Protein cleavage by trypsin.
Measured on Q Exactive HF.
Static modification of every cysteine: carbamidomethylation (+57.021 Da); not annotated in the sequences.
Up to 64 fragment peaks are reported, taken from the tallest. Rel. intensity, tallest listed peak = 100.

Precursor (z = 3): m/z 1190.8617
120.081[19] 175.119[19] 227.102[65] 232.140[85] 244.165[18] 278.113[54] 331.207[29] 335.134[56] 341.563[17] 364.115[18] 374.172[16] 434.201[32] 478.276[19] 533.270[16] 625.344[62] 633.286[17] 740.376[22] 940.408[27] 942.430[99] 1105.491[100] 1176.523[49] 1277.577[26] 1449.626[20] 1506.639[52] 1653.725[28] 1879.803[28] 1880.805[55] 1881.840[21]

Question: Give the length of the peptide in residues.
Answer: Peptide length = 32 residues.

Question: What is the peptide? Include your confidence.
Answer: NYGVVYDALGYTDM[Oxidation]LPEFGGDTAYSDDFFVGR
Confidence: 99%

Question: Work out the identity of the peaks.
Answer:
175.12	y1
232.14	y2
331.21	y3
478.28	y4
625.34	y5
740.38	y6
942.43	y8
1105.49	y9
1176.52	y10
1277.58	y11
1449.63	y13
1506.64	y14
1653.73	y15
1879.80	y17
940.41	y17(2+)
278.11	b2
335.13	b3
434.20	b4
533.27	b5
227.10	internal-PE
364.12	internal-TDM[Oxidation]
374.17	internal-PEF
120.08	imm. F
1880.81	y17 isotope

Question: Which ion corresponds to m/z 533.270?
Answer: Peak m/z 533.270 -> b5: the first 5 residues (NYGVV), charge 1+.

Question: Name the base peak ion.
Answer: Ion y9 is the peak at m/z 1105.491: the last 9 residues (YSDDFFVGR), charge 1+.

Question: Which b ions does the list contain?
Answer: b2, b3, b4 and b5.

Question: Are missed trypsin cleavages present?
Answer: It has none.